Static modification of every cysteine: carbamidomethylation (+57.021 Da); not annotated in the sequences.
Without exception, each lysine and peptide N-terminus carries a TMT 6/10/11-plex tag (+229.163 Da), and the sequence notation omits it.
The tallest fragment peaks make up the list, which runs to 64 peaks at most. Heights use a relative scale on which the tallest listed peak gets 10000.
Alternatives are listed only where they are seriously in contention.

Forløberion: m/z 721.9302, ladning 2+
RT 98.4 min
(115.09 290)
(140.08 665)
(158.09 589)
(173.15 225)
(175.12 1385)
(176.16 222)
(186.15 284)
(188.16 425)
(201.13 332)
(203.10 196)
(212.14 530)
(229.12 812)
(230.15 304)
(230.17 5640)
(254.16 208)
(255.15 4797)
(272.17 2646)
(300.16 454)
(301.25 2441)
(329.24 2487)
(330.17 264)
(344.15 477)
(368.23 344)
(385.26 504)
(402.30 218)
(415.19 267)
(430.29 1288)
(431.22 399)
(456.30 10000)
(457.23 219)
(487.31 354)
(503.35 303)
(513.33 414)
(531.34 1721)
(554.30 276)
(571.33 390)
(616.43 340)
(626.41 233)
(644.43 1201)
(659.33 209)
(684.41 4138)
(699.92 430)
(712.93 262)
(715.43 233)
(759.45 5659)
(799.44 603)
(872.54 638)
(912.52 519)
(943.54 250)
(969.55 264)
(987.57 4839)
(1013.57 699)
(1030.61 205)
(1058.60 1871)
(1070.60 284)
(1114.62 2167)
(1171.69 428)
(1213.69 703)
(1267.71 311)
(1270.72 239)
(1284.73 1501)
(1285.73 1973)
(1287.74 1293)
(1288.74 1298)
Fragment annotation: 175.12: y1 +R; 272.17: y2 +P; 385.26: y3 +L; 456.30: y4 +A; 571.33: y5 +D; 684.41: y6 +L; 799.44: y7 +D; 912.52: y8 +L; 1013.57: y9 +T; 1114.62: y10 +T; 329.24: b1 +V; 430.29: b2 +T; 531.34: b3 +T; 644.43: b4 +L; 759.45: b5 +D; 872.54: b6 +L; 987.57: b7 +D; 1058.60: b8 +A; 1171.69: b9 +L; 158.09: y1-NH3; 254.16: y2-H2O; 255.15: y2-NH3; 368.23: y3-NH3; 554.30: y5-NH3; 513.33: b3-H2O; 626.41: b4-H2O; 969.55: b7-H2O; 301.25: a1; 402.30: a2; 503.35: a3; 616.43: a4; 1030.61: a8; 712.93: parent-H2O^2; 201.13: internal LD-CO; 203.10: internal TT; 229.12: internal LD; 300.16: internal LDA; 330.17: internal TLD; 344.15: internal DLD; 415.19: internal DLDA; 431.22: internal TTLD; 457.23: internal LDLD; 230.17: whole tag
Candidates:
  VTTLDLDALPR | 99%
PTMs: only the fixed ones
Elemental formula: C61[13C]4H112N15[15N]O20
Matched intensity: 84%
Backbone bonds with an ion: 10 of 10
Protein: Asparagine--tRNA ligase (asnS, Q24MK1)
Residues: 176-186
Protein's organism: Desulfitobacterium hafniense
Neutral mass: 1441.846 Da

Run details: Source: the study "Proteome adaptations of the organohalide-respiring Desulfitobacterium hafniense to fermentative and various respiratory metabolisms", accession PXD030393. The sample was obtained from Desulfitobacterium hafniense DCB-2. The sample: strain: DCB-2; material: cells; extract: OFF-Gel peptide fraction; fraction: 01. Protein digestion was performed with trypsin. The instrument in this experiment was Orbitrap Fusion Lumos; ions were fragmented by HCD.